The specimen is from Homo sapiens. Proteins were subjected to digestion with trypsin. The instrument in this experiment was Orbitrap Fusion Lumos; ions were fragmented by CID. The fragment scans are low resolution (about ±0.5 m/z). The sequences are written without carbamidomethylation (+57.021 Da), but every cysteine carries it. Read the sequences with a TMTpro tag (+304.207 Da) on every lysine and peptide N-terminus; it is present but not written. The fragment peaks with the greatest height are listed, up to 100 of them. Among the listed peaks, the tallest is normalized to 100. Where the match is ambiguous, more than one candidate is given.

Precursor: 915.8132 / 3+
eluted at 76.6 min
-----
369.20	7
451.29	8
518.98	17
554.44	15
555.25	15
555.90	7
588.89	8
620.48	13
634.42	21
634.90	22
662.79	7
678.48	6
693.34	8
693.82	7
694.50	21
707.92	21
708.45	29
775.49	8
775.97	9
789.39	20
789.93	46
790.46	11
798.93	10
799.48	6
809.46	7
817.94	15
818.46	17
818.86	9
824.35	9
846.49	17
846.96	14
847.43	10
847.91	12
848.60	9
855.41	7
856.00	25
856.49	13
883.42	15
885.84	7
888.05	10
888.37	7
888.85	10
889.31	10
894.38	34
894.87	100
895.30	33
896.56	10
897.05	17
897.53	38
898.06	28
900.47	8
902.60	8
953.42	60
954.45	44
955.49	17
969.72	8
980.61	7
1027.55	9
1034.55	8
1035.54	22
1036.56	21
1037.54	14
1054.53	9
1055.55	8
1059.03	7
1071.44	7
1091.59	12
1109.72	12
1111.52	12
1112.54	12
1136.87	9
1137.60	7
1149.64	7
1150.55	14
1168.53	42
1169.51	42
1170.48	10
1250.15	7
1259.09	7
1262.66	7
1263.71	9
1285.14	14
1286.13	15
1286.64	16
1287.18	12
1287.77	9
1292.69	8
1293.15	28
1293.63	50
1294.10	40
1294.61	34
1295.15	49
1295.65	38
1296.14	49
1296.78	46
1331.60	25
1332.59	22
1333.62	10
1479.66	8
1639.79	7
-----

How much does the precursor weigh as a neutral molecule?
From (m/z − 1.00728) × 3 we get 2744.418 Da.

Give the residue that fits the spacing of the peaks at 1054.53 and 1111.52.
The interval measures 56.99 and matches glycine (G), residue mass 57.02.

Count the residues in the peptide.
It has 19 residues.

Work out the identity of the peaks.
369.20 (b1^2) | 451.29 (y3) | 518.98 (b4^2 or y9-H2O^2) | 554.44 (b5^2) | 634.42 (b6^2) | 693.34 (y6) | 707.92 (b7^2) | 789.93 (b8^2) | 818.46 (b9^2) | 846.49 (b10^2 or y15-H2O^2) | 855.41 (y15^2) | 856.49 (y7) | 888.05 (b11-H2O^2) | 897.05 (b11^2) | 953.42 (y8) | 954.45 (y8 M+1) | 1027.55 (b13^2) | 1054.53 (y9) | 1111.52 (y10) | 1168.53 (y11) | 1286.64 (b18^2) | 1331.60 (y12) | 1332.59 (y12 M+1)

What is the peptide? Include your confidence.
KLSVACFYGGTPYGGQFER
Reliability: 99%
Could also be: none found

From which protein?
Nucleolar RNA helicase 2 (DDX21, Q9NR30), residues 286 to 304.